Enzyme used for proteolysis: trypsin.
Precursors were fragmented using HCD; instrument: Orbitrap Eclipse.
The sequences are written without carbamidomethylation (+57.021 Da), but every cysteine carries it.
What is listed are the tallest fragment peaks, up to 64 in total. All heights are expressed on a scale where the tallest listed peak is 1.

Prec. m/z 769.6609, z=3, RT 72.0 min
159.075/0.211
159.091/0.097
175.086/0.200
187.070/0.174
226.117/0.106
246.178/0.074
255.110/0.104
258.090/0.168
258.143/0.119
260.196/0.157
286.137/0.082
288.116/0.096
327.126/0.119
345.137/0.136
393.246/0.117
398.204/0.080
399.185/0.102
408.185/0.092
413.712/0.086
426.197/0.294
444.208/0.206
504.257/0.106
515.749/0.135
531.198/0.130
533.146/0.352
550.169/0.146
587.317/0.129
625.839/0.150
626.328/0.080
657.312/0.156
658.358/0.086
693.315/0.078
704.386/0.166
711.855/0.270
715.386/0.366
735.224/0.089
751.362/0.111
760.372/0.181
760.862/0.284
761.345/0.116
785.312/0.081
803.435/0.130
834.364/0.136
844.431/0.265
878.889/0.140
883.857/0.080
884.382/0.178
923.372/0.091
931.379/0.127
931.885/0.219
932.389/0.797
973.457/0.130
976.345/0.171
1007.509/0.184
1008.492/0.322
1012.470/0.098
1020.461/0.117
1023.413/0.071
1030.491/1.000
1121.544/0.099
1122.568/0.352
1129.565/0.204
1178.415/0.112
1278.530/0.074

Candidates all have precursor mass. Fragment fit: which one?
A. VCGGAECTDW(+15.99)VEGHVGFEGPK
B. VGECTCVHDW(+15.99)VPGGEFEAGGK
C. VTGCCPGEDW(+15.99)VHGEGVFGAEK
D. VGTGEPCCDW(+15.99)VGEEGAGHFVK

Answer: D (VGTGEPCCDW(+15.99)VGEEGAGHFVK).

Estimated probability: 0.85
Fragment matches:
246.178: y2
393.246: y3
658.358: y6
715.386: y7
844.431: y8
973.457: y9
1030.491: y10
515.749: y10^2
1129.565: y11
883.857: y15^2
932.389: y16^2
258.143: b3
444.208: b5
976.345: b9
1178.415: b10
413.712: y8-H2O^2
1012.470: y10-H2O
657.312: y12-H2O^2
923.372: y16-H2O^2
426.197: b5-H2O
159.075: int. GT
187.070: int. GE
258.090: int. PC
286.137: int. VGE
288.116: int. TGE
345.137: int. GTGE
533.146: int. PCCD
735.224: int. PCCDW(+15.99)
159.091: imm(W)